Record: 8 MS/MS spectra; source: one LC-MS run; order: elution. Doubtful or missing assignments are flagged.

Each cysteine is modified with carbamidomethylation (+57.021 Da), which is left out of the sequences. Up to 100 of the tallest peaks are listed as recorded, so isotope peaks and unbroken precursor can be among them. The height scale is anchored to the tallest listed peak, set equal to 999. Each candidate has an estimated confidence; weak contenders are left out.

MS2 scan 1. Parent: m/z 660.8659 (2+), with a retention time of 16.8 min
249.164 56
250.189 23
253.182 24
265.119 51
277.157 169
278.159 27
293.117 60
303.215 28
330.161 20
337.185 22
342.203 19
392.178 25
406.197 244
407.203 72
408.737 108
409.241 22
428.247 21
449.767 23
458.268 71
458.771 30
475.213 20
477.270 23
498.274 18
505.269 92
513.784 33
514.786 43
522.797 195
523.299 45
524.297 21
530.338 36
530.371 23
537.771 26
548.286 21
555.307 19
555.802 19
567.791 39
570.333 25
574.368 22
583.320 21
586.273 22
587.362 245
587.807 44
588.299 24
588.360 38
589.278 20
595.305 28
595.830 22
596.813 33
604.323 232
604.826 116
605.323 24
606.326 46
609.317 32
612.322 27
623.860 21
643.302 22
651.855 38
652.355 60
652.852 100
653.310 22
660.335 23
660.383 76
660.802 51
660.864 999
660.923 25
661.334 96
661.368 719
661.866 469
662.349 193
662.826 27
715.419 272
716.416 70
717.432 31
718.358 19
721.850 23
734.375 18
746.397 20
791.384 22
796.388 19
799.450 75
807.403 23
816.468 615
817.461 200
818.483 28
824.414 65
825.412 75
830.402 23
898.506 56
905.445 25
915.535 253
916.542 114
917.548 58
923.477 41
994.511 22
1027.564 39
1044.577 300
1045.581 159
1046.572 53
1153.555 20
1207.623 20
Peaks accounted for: 660.864 = precursor++, 661.368 = precursor++ iso1, 816.468 = y7, 661.866 = precursor++ iso2, 1044.577 = y9, 715.419 = y6, 915.535 = y8, 587.362 = y5, 406.197 = b3, 604.323 = y10++, 522.797 = y9++, 277.157 = b2, 1045.581 = y9 iso1, 604.826 = y10++ iso1, 916.542 = y8 iso1, 408.737 = y7++, 505.269 = b4, 799.450 = y7-NH3, 407.203 = b3 iso1, 458.268 = y8++, 716.416 = y6 iso1, 652.355 = precursor-NH3++, 917.548 = y8 iso2, 249.164 = a2, 898.506 = y8-NH3, 523.299 = y9++ iso1, 1027.564 = y9-NH3, 588.360 = y5 iso1, 651.855 = precursor-H2O++, 530.338 = y4, 513.784 = y9-H2O++, 458.771 = y8++ iso1, 303.215 = y2, 278.159 = b2 iso1, 392.178 = internal YEV, 570.333 = y5-NH3, 905.445 = b8, 588.299 = b5-H2O, 605.323 = y10++ iso2, 449.767 = y8-NH3++, 477.270 = a4, 409.241 = y7++ iso1, 791.384 = b7, 1207.623 = y10, 734.375 = b6
Best match: LYEVTQGNIKR (confidence 0.99)
Observed mass: 1319.717 Da

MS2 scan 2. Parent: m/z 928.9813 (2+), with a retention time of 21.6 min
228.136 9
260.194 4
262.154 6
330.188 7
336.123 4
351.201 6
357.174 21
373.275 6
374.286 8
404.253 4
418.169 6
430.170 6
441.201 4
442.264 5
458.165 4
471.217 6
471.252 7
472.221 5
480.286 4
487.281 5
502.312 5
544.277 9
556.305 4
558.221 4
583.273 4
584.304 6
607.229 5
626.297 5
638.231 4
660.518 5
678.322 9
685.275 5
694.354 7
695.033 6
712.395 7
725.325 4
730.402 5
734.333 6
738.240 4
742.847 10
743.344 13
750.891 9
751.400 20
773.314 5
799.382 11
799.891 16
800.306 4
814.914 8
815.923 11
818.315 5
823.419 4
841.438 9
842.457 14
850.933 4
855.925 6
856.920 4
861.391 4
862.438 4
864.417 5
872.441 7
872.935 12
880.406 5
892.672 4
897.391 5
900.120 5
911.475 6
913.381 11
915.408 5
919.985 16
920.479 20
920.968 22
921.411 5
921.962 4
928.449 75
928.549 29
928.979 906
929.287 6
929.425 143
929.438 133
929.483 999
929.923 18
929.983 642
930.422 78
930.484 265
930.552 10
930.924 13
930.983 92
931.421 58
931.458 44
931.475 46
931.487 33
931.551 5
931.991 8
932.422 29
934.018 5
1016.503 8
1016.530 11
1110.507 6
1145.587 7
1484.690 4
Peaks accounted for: 928.979 = precursor++, 357.174 = b3, 920.479 = precursor-NH3++, 799.891 = b14++ iso1, 919.985 = precursor-H2O++, 842.457 = y7, 743.344 = b13++ iso1, 872.935 = y15++ iso1, 1016.530 = y9, 799.382 = b14++, 742.847 = b13++, 750.891 = y13++, 841.438 = b7, 228.136 = b2, 678.322 = b12++, 1145.587 = y10, 712.395 = b6, 694.354 = y12++, 872.441 = y15++, 373.275 = y3, 855.925 = b15++, 584.304 = b5, 734.333 = b13-NH3++, 471.217 = internal NELN, 911.475 = y8-H2O, 502.312 = y4, 260.194 = y2, 583.273 = internal PNEEL, 556.305 = a5, 1484.690 = b13, 823.419 = b7-H2O
Best match: INELNKESSPNEELIK (confidence 0.99)
Observed mass: 1855.948 Da

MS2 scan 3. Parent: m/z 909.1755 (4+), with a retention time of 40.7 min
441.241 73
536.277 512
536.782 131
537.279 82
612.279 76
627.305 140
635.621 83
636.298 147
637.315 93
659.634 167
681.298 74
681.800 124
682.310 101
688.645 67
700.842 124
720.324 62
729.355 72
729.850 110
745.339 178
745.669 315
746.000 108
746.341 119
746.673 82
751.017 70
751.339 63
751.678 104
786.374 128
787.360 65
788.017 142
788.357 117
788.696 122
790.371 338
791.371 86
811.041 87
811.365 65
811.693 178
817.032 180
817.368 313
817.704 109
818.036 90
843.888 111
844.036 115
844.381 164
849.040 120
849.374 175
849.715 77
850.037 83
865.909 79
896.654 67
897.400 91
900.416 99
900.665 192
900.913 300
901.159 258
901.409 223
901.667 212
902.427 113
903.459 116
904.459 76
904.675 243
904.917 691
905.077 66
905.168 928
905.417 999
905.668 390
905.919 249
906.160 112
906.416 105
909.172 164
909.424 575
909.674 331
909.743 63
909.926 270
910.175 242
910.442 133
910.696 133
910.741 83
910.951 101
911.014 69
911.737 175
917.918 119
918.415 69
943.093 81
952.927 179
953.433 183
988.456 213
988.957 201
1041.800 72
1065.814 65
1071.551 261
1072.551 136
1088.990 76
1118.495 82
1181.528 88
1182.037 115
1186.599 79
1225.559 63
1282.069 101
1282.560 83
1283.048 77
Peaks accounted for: 905.417 = precursor-NH3++++ iso2, 905.168 = precursor-NH3++++ iso1, 904.917 = precursor-NH3++++, 909.424 = precursor++++ iso1, 536.277 = y9++, 905.668 = precursor-NH3++++ iso3, 790.371 = y6, 909.674 = precursor++++ iso2, 745.669 = b22+++ iso1, 817.368 = b24+++ iso1, 900.913 = y17++, 909.926 = precursor++++ iso3, 1071.551 = y9, 904.675 = precursor-H2O++++, 901.409 = y17++ iso1, 988.456 = b19++, 988.957 = b19++ iso1, 953.433 = b18++ iso1, 817.032 = b24+++, 952.927 = b18++, 745.339 = b22+++, 909.172 = precursor++++, 788.017 = b23+++, 627.305 = y5, 1072.551 = y9 iso1, 536.782 = y9++ iso1, 786.374 = b15++, 700.842 = y12++, 788.696 = b23+++ iso2, 746.341 = b22+++ iso3, 788.357 = b23+++ iso1, 903.459 = y7, 1182.037 = b23++ iso1, 843.888 = b16++, 729.850 = y13++ iso1, 817.704 = b24+++ iso2, 746.000 = b22+++ iso2, 1282.069 = b25++, 818.036 = b24+++ iso3, 1181.528 = b23++, 791.371 = y6 iso1, 635.621 = b18+++, 1282.560 = b25++ iso1, 537.279 = y9++ iso2, 904.459 = y7 iso1, 1088.990 = b21++, 681.298 = b13++, 441.241 = y3, 729.355 = y13++
Best match: GSDVKFEDSHGTTPIDFAASNGQSNPALYDAFFK (confidence 0.90)
Observed mass: 3632.673 Da

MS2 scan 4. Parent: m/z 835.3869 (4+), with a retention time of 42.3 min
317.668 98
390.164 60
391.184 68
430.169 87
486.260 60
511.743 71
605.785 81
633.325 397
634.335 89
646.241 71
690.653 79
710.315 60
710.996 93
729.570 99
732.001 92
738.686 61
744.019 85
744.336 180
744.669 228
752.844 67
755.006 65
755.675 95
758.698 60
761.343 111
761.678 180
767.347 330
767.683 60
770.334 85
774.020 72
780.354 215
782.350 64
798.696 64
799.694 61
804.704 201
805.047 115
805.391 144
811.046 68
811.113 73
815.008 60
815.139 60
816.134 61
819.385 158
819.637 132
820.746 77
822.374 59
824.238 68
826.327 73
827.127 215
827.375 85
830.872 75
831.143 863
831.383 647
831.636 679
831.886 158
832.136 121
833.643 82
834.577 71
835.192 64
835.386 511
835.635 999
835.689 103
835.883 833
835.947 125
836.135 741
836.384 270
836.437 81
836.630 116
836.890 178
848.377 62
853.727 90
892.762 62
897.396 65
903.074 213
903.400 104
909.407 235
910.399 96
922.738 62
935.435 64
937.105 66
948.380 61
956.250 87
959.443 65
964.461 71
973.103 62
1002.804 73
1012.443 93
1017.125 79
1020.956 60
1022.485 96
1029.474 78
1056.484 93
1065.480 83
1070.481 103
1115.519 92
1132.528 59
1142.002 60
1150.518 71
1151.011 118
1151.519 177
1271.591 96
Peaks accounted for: 835.635 = precursor++++ iso1, 831.143 = precursor-NH3++++, 835.883 = precursor++++ iso2, 836.135 = precursor++++ iso3, 835.386 = precursor++++, 633.325 = y5, 909.407 = y7, 780.354 = y6, 819.385 = precursor-CH4SO++++, 819.637 = precursor-CH4SO++++ iso1, 761.343 = y13-H2O++, 1070.481 = y28+++, 1022.485 = y8, 1271.591 = b23-NH3++, 1056.484 = b19-NH3++, 1115.519 = b20++, 853.727 = b23+++, 430.169 = b4-H2O, 744.019 = b20+++, 770.334 = y13++, 605.785 = y10++, 1029.474 = b18++, 830.872 = precursor-H2O++++, 511.743 = y8++, 646.241 = b6-H2O, 964.461 = y25+++, 935.435 = y24+++, 1020.956 = b18-NH3++
Best match: EGFNSEEASEVIHKEIEEATSLEM(ox)PM(ox)LEK (confidence 0.90)
Observed mass: 3337.518 Da

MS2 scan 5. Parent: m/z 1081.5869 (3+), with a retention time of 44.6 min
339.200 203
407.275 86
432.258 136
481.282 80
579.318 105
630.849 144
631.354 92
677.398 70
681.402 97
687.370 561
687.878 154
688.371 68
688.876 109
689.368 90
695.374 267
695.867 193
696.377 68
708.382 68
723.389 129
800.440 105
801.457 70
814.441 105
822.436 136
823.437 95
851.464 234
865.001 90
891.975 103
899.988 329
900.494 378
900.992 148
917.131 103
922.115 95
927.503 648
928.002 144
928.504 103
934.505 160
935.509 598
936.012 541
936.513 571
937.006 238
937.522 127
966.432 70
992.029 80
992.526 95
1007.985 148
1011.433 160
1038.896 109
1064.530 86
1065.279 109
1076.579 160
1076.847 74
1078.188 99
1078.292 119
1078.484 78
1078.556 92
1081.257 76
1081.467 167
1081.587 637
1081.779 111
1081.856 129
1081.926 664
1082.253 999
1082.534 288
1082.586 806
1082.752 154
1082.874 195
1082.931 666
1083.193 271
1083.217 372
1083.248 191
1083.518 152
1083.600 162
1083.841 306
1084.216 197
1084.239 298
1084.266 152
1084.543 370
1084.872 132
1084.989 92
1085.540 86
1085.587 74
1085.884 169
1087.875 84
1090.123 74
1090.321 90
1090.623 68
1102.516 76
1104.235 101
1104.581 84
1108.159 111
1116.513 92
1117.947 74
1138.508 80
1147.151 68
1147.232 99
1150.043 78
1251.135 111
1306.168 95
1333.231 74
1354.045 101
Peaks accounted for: 1082.253 = precursor+++ iso2, 1082.586 = precursor+++ iso3, 1081.926 = precursor+++ iso1, 927.503 = y18++, 1081.587 = precursor+++, 935.509 = b20++, 936.513 = b20++ iso2, 687.370 = y13++, 936.012 = b20++ iso1, 900.494 = b19++ iso1, 899.988 = b19++, 695.374 = b15++, 339.200 = internal PLQ, 934.505 = b10, 687.878 = y13++ iso1, 900.992 = b19++ iso2, 630.849 = b14++, 928.002 = y18++ iso1, 432.258 = y4, 822.436 = y16++, 579.318 = y5, 800.440 = b17++, 928.504 = y18++ iso2, 992.526 = y19++ iso1, 631.354 = b14++ iso1, 689.368 = y7-H2O, 1064.530 = y10, 992.029 = y19++, 1090.123 = b23++, 1090.623 = b23++ iso1
Best match: NVHLSGGVGIGGVLEPLQAAPVIIEDGAFIGSR (confidence 0.90)
Observed mass: 3241.739 Da

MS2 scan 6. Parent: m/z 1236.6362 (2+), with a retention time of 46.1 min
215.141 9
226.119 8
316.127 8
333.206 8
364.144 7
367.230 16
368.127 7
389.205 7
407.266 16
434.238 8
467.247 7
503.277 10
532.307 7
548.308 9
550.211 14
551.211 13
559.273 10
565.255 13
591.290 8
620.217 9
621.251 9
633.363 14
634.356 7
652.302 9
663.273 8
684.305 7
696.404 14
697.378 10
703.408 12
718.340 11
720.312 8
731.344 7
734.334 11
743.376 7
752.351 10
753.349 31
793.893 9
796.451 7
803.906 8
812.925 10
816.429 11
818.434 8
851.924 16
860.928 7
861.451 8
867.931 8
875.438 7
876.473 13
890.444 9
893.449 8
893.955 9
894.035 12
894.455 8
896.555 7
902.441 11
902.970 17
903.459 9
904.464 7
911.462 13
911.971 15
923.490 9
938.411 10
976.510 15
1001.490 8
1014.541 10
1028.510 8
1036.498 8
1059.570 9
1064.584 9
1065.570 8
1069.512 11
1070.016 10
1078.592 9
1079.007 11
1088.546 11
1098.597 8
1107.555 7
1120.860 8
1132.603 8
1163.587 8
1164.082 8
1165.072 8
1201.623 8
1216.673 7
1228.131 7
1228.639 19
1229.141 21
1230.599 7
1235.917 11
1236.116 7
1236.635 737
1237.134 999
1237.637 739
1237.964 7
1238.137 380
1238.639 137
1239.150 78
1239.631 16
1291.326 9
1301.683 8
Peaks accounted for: 1237.134 = precursor++ iso1, 1237.637 = precursor++ iso2, 1236.635 = precursor++, 1238.137 = precursor++ iso3, 1229.141 = precursor-NH3++ iso2, 1228.639 = precursor-NH3++ iso1, 407.266 = y3, 703.408 = y6-H2O, 1064.584 = y9, 1163.587 = b20++, 1164.082 = b20++ iso1, 316.127 = b3-NH3, 663.273 = b6, 1228.131 = precursor-NH3++
Best match: FNANESLIQYIDTEIDKAFIK (confidence 0.30) / FNANESLIQYIDTELDKAFIK (confidence 0.30) / PFQKIAMVGAGAASFRFIQNYR (confidence 0.10)
Observed mass: 2471.258 Da
Probably mixed in: FVITATGGQTDQISTTVTFDADAI/2 at m/z 1236.61, with 389.205 = y4, 633.363 = b6, 752.351 = y7, 976.510 = b10

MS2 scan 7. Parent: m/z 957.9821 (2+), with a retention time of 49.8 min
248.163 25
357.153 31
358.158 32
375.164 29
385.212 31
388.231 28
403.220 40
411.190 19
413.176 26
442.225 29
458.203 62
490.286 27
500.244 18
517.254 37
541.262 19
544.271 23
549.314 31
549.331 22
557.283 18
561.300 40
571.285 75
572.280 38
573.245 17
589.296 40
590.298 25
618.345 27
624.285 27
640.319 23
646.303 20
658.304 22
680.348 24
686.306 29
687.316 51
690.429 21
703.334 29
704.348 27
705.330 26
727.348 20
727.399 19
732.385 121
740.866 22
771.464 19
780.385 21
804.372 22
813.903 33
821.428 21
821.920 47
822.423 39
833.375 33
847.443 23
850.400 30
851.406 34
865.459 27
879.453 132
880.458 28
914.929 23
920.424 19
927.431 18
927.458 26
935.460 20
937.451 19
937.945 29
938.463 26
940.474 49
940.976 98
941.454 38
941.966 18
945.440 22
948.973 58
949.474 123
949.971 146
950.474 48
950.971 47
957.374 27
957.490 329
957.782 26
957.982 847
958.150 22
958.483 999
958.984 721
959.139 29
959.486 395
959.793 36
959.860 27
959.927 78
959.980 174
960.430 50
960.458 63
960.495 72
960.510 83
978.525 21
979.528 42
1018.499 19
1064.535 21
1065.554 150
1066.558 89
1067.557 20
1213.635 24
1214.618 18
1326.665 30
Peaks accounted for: 958.483 = precursor++ iso1, 957.982 = precursor++, 958.984 = precursor++ iso2, 959.486 = precursor++ iso3, 1065.554 = y9, 949.971 = precursor-NH3++ iso1, 879.453 = y7, 949.474 = precursor-NH3++, 732.385 = y6, 1066.558 = y9 iso1, 960.510 = y8-H2O, 571.285 = b5-H2O, 458.203 = b4-H2O, 948.973 = precursor-H2O++, 950.474 = precursor-NH3++ iso2, 950.971 = precursor-NH3++ iso3, 403.220 = internal STTL, 589.296 = b5, 561.300 = a5, 833.375 = b7-NH3, 357.153 = b3-H2O, 850.400 = b7, 1326.665 = y11, 375.164 = b3, 686.306 = b6-NH3, 703.334 = b6, 880.458 = y7 iso1, 618.345 = y5, 490.286 = y4, 248.163 = y2, 590.298 = b5 iso1, 821.428 = y14++, 978.525 = y8, 1067.557 = y9 iso2, 920.424 = b8-NH3, 937.451 = b8, 1018.499 = b9-H2O
Best match: WSTTLNFSVFNQEITK (confidence 0.99)
Observed mass: 1913.950 Da

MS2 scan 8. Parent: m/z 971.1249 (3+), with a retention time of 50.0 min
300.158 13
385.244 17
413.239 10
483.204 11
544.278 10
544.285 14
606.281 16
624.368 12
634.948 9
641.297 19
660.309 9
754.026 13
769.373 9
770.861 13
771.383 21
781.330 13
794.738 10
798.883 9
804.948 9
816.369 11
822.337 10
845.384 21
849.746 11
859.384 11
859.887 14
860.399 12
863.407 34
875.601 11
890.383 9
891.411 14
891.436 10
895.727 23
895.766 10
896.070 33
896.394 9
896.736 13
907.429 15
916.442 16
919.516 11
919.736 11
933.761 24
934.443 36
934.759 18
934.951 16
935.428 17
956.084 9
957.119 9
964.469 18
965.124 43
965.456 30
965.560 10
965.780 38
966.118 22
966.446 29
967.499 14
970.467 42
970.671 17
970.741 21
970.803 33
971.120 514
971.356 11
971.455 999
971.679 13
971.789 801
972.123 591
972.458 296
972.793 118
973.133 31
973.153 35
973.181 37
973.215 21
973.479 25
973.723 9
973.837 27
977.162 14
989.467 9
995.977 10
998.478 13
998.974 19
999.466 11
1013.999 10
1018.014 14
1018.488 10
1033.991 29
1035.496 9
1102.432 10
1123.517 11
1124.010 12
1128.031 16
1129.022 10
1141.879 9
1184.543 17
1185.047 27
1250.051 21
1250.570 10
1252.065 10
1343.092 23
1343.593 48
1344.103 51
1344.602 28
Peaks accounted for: 971.455 = precursor+++ iso1, 971.789 = precursor+++ iso2, 972.123 = precursor+++ iso3, 971.120 = precursor+++, 1344.103 = y23++ iso2, 1343.593 = y23++ iso1, 965.124 = precursor-H2O+++, 934.443 = y16++, 896.070 = y23+++ iso1, 965.456 = precursor-H2O+++ iso1, 1033.991 = y18++, 1344.602 = y23++ iso3, 1185.047 = y20++ iso1, 1343.092 = y23++, 895.727 = y23+++, 845.384 = b7, 1250.051 = y21++, 641.297 = b6-H2O, 998.974 = b18++ iso1, 385.244 = a4, 1184.543 = y20++, 916.442 = y7, 934.951 = y16++ iso1, 891.411 = b16++, 770.861 = y13++, 998.478 = b18++, 544.278 = b5, 413.239 = b4, 989.467 = b18-H2O++, 769.373 = y6
Best match: ILGEMDWAQQAQSHDALTFTYQTEK (confidence 0.90)
Observed mass: 2910.353 Da

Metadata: Species: Flavobacterium sp. F52. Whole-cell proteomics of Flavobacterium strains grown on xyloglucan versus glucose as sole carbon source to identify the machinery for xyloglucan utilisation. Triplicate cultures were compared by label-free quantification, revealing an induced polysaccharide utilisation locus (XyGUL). The sample: strain: DSM2064 (UW101); material: whole cells; medium: minimal A medium with glucose. The sample was digested using trypsin. For these measurements the instrument was Orbitrap Fusion.